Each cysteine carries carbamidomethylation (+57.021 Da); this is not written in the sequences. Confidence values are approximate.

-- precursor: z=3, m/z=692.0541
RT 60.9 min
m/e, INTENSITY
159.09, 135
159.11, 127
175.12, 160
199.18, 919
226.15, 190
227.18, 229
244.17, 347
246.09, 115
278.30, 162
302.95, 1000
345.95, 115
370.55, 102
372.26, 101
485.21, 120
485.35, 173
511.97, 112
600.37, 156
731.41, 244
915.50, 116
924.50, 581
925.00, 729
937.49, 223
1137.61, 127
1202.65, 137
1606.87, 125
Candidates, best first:
- IISETSKIETQIMDIKPK [good]
Elemental formula: C91H160N22O30S; Precursor mass error: +0.6 ppm; Bonds covered: 7 of 17; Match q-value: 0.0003; Protein match: Kinesin-like protein KIF20B (KIF20B, Q96Q89); Protein positions: 1553-1570; Protein's organism: Homo sapiens; Neutral mass: 2073.140 Da
Interpreted peaks:
* 199.18 = a2
* 925.00 = y16++ M+1
* 924.50 = y16++
* 244.17 = y2
* 731.41 = y6
* 227.18 = b2
* 226.15 = y2-H2O
* 485.35 = y4
* 600.37 = y5
* 1202.65 = y10
* 915.50 = y16-H2O++
* 372.26 = y3

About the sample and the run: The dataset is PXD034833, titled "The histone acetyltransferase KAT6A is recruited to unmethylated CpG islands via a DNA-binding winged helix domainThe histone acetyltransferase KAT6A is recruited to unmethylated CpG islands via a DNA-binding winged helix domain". Sample organism: Homo sapiens. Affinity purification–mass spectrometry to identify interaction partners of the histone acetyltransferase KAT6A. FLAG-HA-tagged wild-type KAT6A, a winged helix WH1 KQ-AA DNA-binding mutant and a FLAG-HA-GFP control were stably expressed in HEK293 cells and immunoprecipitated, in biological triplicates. Protease for the digest: trypsin. The peptide ions were fragmented by HCD; the mass spectrometer was Q Exactive HF.